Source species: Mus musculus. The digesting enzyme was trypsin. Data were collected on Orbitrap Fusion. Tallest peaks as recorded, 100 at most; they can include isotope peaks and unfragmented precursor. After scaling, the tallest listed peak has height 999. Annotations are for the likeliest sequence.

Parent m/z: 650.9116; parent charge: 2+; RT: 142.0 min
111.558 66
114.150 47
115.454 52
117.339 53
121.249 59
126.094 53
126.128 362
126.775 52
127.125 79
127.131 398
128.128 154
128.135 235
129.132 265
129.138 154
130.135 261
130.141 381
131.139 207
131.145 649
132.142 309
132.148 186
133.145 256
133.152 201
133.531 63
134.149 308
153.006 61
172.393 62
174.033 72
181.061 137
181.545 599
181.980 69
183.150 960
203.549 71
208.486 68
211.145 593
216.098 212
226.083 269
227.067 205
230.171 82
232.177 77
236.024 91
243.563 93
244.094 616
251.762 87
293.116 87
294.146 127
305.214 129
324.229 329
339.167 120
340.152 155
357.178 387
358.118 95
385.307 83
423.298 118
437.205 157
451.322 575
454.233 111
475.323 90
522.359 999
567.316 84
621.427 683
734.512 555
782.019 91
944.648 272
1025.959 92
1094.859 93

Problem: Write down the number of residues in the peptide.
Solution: Residue count: 9.

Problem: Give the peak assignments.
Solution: y1 +K(tmtpro) 451.32 | y2 +A 522.36 | y3 +V 621.43 | y4 +L 734.51 | y6 +PI 944.65 | b2 +QD 244.09 | b3 +L 357.18 | b4 +P 454.23 | b5 +I 567.32 | b2-18 226.08 | b2-17 227.07 | b3-18 339.17 | b3-17 340.15 | b4-17 437.21 | a2 216.10 | internal LP-28 183.15 | internal LP 211.15 | internal LPI 324.23 | internal PILV 423.30 | tag ion 305.21 | reporter 126.13 | reporter 127.13 | reporter 127.13 | reporter 128.13 | reporter 128.14 | reporter 129.13 | reporter 129.14 | reporter 130.14 | reporter 130.14 | reporter 131.14 | reporter 131.15 | reporter 132.14 | reporter 132.15 | reporter 133.15 | reporter 133.15 | reporter 134.15

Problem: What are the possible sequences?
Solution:
#1 QDLPILVAK(tmtpro)	0.99